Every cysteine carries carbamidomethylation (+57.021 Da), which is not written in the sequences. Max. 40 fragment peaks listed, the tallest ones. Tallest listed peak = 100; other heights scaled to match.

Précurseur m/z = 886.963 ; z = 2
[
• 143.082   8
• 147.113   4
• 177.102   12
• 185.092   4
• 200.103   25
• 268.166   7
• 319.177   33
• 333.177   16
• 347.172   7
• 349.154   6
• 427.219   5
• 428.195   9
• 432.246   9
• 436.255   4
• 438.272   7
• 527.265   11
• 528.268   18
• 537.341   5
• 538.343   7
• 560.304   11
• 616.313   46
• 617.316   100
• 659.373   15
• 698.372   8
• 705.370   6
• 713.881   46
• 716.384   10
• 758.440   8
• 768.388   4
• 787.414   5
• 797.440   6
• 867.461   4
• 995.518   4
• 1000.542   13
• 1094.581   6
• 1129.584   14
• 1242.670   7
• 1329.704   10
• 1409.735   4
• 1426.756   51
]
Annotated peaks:
147.113  y1
333.177  y3
432.246  y4
560.304  y5
659.373  y6
758.440  y7
1000.542  y9
1129.584  y10
1242.670  y11
1329.704  y12
1426.756  y13
713.881  y13^2
787.414  y14^2
143.082  b2
200.103  b3
347.172  b4
1409.735  y13-NH3
705.370  y13-NH3^2
319.177  a4
185.092  internal PS
427.219  internal PSLE
Rank 1: AAGFPSLENQVVQVGEK
Est. probability: 99%
Mods: none
Explained intensity: 52%
Backbone bonds with an ion: 13 of 16
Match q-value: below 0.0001
Source protein: 2-hydroxyhepta-2,4-diene-1,7-dioate isomerase (GPY51_03490, A0A6L9JFZ4)
Protein positions: 193-209
Precursor neutral mass: 1771.911 Da

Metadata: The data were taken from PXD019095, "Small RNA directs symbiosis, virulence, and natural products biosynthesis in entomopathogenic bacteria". This one is from Photorhabdus laumondii. The proteins had been digested by trypsin. For these measurements the instrument was Q Exactive.